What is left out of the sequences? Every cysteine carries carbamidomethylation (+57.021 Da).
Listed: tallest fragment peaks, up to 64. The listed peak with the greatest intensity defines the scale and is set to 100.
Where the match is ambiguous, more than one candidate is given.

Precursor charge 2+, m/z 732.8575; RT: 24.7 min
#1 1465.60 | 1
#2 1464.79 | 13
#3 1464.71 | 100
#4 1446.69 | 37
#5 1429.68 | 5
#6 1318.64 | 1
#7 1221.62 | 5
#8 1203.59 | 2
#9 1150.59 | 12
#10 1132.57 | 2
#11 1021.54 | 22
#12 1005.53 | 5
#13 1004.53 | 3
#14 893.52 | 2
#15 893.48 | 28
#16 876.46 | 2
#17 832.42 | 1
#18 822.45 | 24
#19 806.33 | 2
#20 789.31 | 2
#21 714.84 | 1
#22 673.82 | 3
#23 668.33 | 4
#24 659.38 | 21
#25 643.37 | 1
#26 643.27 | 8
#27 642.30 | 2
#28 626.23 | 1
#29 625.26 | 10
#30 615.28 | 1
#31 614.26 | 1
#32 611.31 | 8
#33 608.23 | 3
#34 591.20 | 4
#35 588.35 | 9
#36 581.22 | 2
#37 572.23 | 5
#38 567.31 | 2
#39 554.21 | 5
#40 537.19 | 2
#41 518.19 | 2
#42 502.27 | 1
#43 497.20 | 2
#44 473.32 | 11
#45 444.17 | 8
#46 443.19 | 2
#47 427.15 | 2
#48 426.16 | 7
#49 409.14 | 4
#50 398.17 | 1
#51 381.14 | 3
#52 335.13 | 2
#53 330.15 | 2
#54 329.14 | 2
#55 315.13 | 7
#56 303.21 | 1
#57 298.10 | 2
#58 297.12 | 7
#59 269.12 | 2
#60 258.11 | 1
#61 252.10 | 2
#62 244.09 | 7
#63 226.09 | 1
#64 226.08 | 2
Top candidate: ENAEQAYADAVKR (confidence 99%)
Mods: none | Theoretical neutral mass: 1463.7005 Da | Precursor error: -0.0 ppm | Share of listed intensity explained: 75% | Source protein: 4-hydroxyphenylpyruvate dioxygenase (CCNA_02616, A0A0H3CB33) | Protein positions: 87-99 | Organism: Caulobacter vibrioides | Order not shown by the fragments: A10-R13
Interpreted peaks:
226.08 → b(2)-H2O
244.09 → b(2)
258.11 → internal-EQ
297.12 → b(3)-H2O
298.10 → b(3)-NH3
315.13 → b(3)
329.14 → internal-AEQ
426.16 → b(4)-H2O
427.15 → b(4)-NH3
443.19 → internal-NAEQ
444.17 → b(4)
473.32 → y(4)
502.27 → y(9)-H2O++
554.21 → b(5)-H2O
572.23 → b(5)
588.35 → y(5)
611.31 → y(11)++
625.26 → b(6)-H2O
643.27 → b(6)
659.38 → y(6)
668.33 → y(12)++
789.31 → b(7)-NH3
806.33 → b(7)
822.45 → y(7)
876.46 → y(8)-NH3
893.48 → y(8)
1021.54 → y(9)
1132.57 → y(10)-H2O
1150.59 → y(10)
1203.59 → y(11)-H2O
1221.62 → y(11)
1318.64 → y(12)-NH3
1464.71 → precursor

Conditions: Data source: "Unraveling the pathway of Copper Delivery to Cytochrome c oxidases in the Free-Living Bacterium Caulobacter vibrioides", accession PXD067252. Sample source (organism): Caulobacter vibrioides NA1000. Recorded for this sample: strain: NA1000; material: whole cells. The sample was digested using trypsin. MS/MS acquired on timsTOF Pro.